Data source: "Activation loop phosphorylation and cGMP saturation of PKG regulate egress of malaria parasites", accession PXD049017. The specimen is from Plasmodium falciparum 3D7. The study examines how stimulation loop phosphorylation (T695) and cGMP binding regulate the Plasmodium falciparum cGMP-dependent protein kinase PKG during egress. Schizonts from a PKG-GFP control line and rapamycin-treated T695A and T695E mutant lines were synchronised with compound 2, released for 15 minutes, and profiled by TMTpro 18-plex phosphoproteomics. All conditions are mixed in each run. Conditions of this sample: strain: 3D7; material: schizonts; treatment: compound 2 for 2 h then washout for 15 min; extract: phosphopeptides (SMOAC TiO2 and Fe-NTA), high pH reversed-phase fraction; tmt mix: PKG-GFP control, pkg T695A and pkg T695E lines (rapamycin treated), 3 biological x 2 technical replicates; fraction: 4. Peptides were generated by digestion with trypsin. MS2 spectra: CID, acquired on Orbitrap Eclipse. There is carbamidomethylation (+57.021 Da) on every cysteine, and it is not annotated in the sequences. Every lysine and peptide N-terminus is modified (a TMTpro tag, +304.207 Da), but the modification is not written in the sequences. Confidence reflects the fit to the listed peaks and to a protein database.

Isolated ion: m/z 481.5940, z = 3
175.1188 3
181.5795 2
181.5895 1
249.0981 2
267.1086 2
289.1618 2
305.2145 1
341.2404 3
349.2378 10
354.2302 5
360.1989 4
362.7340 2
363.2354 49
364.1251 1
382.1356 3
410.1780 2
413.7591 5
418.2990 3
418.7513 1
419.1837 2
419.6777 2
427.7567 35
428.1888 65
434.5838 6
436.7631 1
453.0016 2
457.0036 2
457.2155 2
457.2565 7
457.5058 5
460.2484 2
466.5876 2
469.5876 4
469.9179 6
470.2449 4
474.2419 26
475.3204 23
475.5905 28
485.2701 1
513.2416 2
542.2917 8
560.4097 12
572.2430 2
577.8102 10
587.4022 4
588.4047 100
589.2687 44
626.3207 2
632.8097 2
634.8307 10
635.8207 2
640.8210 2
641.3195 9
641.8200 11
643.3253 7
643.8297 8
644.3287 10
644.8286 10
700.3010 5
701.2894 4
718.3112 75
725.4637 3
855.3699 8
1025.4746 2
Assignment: LGIHEDNANR [0.99]
Modified residues: only the fixed ones; Formula: C54[13C]7H100N18[15N]2O20; Error: +0.2 ppm; Explained intensity: 80%; Bond coverage: 9 of 9; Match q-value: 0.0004; Protein: Heat shock protein 90 (PF3D7_0708400, Q8IC05); Protein positions: 466-475; Protein's organism: Plasmodium falciparum; Observed mass: 1441.760 Da
Interpreted peaks:
175.1188	y1
289.1618	y2
360.1989	y3
474.2419	y4
589.2687	y5
718.3112	y6
855.3699	y7
428.1888	y7^2
1025.4746	y9
513.2416	y9^2
418.2990	b1
475.3204	b2
588.4047	b3
725.4637	b4
363.2354	b4^2
427.7567	b5^2
485.2701	b6^2
542.2917	b7^2
577.8102	b8^2
634.8307	b9^2
457.2155	y4-NH3
572.2430	y5-NH3
700.3010	y6-H2O
701.2894	y6-NH3
419.1837	y7-H2O^2
419.6777	y7-NH3^2
354.2302	b4-H2O^2
418.7513	b5-H2O^2
626.3207	b9-NH3^2
560.4097	a3
475.5905	parent-H2O^3
249.0981	int(HE-H2O)
267.1086	int(HE)
364.1251	int(HED-H2O)
382.1356	int(HED)
305.2145	tag ion